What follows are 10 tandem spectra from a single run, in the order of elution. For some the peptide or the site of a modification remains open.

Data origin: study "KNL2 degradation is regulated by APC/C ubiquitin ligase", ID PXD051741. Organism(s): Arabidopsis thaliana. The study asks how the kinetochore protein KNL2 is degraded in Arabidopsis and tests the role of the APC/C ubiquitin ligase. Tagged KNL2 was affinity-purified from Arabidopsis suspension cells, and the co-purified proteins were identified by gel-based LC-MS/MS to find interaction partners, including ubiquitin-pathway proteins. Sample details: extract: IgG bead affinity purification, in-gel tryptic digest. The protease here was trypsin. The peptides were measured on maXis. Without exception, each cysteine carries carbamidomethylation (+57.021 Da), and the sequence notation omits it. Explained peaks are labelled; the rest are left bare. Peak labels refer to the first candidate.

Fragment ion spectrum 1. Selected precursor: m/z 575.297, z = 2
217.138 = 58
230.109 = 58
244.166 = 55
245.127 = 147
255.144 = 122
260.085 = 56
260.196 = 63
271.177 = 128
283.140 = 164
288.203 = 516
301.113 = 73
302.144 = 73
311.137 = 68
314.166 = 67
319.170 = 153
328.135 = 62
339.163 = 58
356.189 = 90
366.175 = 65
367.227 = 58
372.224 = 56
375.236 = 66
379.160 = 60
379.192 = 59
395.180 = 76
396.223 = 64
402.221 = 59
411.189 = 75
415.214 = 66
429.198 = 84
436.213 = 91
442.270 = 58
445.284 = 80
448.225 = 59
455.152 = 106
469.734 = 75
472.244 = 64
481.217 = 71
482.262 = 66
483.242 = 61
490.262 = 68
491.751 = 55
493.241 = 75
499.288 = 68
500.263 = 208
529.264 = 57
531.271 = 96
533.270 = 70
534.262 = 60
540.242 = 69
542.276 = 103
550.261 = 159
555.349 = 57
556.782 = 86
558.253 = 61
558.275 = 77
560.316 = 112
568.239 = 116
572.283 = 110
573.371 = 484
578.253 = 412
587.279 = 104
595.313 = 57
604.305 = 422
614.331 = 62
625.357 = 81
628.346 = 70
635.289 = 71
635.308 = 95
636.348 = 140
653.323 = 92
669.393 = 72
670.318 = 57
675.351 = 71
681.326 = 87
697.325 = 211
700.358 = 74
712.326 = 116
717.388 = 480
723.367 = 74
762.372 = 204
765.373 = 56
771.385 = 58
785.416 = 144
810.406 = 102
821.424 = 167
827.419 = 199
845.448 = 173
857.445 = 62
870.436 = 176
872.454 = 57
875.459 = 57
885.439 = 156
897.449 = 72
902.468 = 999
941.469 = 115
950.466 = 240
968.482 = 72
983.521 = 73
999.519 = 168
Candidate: no reliable match
A peptide near this m/z would explain some peaks: FPGQLNSDLR (2+), giving b2 = 245.127, y2 = 288.203, y4 = 490.262, y5 = 604.305, y6 = 717.388, y7 = 845.448, y8 = 902.468, y9 = 999.519

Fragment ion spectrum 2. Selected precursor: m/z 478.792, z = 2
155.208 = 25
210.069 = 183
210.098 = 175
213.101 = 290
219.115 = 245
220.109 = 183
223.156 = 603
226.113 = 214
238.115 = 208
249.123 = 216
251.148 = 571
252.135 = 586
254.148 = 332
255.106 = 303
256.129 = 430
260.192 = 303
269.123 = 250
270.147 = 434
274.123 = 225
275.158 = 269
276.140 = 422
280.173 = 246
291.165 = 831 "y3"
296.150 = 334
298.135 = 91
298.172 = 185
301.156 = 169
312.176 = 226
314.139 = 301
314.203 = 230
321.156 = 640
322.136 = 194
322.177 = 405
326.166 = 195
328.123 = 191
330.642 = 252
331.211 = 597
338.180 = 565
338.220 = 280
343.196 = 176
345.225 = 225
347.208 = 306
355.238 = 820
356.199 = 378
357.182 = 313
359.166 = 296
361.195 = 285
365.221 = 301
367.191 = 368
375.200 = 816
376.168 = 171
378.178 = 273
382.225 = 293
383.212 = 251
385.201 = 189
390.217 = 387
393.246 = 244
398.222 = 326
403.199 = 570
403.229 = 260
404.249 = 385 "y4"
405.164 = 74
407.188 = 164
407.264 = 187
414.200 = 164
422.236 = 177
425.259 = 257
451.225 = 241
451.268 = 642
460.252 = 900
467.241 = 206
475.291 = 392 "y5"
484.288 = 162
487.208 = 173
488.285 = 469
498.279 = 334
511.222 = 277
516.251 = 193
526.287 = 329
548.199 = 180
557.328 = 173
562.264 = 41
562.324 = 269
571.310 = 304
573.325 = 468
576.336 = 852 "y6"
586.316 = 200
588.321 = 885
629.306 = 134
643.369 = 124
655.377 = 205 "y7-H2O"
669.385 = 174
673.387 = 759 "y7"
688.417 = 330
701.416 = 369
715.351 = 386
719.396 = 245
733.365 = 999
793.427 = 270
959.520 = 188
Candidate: LGLPTAISGK, probability 0.90
Modifications: none
Intensity explained: 10%
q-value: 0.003

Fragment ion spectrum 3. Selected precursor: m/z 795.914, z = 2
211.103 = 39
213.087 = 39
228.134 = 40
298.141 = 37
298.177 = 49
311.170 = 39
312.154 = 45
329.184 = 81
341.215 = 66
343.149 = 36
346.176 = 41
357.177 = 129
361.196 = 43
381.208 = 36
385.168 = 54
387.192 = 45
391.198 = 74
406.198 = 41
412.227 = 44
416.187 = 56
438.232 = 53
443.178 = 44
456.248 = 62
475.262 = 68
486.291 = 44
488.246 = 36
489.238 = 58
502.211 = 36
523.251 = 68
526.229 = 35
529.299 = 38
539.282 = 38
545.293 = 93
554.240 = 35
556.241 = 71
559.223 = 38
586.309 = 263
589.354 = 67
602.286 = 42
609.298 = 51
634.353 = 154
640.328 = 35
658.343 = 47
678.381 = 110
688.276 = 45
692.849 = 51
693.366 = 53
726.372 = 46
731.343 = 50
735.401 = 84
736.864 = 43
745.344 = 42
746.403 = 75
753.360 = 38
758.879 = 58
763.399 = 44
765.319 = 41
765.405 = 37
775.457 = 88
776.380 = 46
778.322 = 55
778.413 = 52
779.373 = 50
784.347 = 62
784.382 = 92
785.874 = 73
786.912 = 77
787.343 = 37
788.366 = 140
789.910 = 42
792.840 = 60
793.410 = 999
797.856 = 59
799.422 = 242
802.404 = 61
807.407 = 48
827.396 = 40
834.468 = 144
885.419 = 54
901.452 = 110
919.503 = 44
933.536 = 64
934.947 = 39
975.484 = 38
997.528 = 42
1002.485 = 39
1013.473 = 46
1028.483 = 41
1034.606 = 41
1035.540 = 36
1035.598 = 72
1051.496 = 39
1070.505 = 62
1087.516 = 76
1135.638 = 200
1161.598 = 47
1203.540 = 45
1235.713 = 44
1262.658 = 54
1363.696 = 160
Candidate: no confident match
A peptide near this m/z would explain some peaks: LSGEDGEISDPQWR (2+), giving y2 = 361.196, b5 = 502.211, y4 = 586.309, b7 = 688.276, y6 = 788.366, y7 = 901.452, y9 = 1087.516

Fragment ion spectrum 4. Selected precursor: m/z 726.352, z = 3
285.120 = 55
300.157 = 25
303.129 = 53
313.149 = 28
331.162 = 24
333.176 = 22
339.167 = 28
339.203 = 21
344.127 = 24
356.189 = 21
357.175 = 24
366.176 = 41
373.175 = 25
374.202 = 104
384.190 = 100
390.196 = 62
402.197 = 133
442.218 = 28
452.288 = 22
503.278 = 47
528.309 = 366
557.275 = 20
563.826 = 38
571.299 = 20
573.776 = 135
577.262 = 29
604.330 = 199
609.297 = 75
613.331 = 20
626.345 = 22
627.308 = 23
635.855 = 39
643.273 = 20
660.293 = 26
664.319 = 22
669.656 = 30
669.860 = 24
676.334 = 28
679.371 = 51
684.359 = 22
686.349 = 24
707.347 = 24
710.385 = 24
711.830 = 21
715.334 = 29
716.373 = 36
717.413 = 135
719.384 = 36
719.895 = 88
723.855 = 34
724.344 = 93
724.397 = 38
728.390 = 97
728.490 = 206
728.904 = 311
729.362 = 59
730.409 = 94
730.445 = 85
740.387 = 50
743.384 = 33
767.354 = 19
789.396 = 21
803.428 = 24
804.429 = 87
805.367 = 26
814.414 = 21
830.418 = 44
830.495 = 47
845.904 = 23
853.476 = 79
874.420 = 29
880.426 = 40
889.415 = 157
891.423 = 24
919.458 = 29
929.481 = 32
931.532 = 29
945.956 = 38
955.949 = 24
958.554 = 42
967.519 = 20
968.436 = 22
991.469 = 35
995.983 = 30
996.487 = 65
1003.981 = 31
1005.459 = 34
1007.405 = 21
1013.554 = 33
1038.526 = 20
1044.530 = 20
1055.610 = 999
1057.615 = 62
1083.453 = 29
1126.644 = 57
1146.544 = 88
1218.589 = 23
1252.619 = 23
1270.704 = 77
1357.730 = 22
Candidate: no confident match

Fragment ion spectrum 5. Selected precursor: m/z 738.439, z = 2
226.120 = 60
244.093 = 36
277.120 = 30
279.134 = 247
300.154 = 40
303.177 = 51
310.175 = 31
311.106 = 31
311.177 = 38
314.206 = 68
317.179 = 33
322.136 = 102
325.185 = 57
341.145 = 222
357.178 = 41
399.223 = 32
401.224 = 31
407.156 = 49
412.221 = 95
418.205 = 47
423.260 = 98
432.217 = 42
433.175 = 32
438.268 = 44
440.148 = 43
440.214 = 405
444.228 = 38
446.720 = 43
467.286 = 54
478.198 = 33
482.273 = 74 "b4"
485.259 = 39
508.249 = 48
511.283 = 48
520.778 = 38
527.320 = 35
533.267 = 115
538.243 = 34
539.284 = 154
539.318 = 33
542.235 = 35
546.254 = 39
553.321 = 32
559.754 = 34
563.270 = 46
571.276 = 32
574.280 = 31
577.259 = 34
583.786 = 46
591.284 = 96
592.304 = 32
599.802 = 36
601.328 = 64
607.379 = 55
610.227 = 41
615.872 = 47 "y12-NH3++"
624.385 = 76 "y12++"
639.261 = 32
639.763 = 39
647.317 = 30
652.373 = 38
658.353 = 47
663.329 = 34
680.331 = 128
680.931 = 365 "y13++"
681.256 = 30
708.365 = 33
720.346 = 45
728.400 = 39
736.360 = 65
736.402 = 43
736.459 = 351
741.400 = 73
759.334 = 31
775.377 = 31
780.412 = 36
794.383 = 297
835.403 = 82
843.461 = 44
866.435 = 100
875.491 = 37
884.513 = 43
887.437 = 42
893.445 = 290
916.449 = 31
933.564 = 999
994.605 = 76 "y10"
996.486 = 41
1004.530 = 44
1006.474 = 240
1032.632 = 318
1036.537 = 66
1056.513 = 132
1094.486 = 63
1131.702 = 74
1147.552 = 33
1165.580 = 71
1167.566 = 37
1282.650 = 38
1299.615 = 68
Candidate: DLPRPPAASLAVIR, probability 0.30

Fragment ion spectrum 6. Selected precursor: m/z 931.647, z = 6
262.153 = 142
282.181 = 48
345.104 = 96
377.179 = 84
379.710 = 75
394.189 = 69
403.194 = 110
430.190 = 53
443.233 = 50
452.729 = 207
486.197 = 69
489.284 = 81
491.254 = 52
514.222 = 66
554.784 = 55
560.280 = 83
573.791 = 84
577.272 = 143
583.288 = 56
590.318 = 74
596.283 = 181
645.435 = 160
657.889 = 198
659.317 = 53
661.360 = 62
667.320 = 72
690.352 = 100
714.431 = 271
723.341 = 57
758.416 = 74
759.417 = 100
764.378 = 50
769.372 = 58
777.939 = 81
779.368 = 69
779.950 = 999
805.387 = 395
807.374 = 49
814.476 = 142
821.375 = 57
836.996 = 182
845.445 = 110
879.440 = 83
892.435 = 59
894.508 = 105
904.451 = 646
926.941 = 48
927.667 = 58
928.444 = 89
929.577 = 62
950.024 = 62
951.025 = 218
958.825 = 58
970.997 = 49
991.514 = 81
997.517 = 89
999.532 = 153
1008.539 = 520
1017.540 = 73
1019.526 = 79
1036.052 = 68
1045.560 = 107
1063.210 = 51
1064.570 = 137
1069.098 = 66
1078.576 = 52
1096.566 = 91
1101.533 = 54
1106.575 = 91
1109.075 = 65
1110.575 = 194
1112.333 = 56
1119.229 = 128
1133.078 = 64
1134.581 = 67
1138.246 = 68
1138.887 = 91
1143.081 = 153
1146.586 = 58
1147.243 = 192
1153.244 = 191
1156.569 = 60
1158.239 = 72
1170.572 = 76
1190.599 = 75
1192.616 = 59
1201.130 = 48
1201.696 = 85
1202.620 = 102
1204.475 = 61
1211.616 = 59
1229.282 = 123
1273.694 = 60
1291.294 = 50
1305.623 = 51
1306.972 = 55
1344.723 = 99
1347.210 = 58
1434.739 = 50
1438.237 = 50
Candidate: no confident match

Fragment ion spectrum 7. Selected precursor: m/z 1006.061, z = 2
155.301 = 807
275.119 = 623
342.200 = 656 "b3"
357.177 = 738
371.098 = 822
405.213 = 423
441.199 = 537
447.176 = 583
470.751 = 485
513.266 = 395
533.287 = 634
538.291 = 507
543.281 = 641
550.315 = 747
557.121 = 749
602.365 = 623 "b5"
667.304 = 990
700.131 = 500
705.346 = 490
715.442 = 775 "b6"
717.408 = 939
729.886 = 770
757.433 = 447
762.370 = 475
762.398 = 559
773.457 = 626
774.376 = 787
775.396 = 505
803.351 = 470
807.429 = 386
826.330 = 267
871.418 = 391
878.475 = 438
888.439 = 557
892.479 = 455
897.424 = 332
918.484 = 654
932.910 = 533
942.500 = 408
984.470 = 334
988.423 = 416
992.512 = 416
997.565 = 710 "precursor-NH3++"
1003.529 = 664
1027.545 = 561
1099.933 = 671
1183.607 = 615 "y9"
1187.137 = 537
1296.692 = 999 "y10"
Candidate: ELVFLILQFLDEEKFK, probability 0.35

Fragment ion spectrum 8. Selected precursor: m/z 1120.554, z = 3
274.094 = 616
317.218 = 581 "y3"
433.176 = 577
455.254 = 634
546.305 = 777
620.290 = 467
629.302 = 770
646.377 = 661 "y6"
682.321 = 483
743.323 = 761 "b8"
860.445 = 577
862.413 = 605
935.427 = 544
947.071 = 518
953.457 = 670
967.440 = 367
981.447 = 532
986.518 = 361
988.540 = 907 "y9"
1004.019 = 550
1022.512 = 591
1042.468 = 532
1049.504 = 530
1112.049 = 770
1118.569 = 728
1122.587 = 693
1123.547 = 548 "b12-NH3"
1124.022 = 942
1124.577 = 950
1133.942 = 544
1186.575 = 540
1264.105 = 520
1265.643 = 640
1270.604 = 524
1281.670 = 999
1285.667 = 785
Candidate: DAVDADGVGQVLQQQSEELIFEENVVTEAVK, probability 0.60

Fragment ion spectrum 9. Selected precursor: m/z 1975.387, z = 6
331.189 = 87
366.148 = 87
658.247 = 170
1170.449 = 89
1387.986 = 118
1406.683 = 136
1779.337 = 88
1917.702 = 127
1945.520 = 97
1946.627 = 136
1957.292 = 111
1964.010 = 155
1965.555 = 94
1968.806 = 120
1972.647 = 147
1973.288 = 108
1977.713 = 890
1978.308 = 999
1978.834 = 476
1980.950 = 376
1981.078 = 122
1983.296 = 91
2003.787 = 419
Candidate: unidentified

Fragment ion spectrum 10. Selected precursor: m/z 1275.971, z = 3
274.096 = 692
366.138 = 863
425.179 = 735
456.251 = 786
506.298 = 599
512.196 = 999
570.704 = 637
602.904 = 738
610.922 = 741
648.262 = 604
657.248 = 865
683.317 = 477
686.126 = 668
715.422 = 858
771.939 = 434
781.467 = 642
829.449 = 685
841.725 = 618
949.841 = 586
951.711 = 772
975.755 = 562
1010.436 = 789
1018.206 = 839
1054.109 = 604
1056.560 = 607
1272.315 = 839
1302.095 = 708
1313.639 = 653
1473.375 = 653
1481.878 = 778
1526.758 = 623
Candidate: no confident match